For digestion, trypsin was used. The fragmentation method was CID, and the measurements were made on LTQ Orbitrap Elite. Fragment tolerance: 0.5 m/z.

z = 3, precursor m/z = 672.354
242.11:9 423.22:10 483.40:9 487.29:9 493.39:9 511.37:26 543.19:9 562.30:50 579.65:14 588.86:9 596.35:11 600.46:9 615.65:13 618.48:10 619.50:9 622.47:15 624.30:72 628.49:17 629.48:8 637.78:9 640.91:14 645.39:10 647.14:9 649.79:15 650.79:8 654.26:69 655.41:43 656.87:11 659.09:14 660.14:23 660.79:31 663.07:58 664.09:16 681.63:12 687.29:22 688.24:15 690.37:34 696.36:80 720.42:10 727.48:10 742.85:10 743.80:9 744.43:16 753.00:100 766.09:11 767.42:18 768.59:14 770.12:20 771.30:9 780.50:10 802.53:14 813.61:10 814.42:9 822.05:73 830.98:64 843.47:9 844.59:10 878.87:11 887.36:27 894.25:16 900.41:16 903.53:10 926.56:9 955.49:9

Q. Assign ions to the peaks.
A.
y5 562.30
y6 690.37
y8 903.53
y11^2 588.86
y14^2 696.36
y15^2 753.00
y16^2 802.53
y17^2 830.98
b3 242.11
b6 511.37
b16^2 727.48
y4-H2O 487.29
b6-H2O 493.39
y12^2 or b7 624.30

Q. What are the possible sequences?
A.
  GALIGVLGSAGSENVQGETQK | very strong

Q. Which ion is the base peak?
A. The ion y15^2 gives the peak at m/z 753.00; it corresponds to the last 15 residues (LGSAGSENVQGETQK), charge 2+.

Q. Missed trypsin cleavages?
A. No.

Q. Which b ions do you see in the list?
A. b3, b6 and b16.

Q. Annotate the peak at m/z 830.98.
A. Ion: y17^2. m/z: 830.98. Corresponds to the last 17 residues (GVLGSAGSENVQGETQK), charge 2+.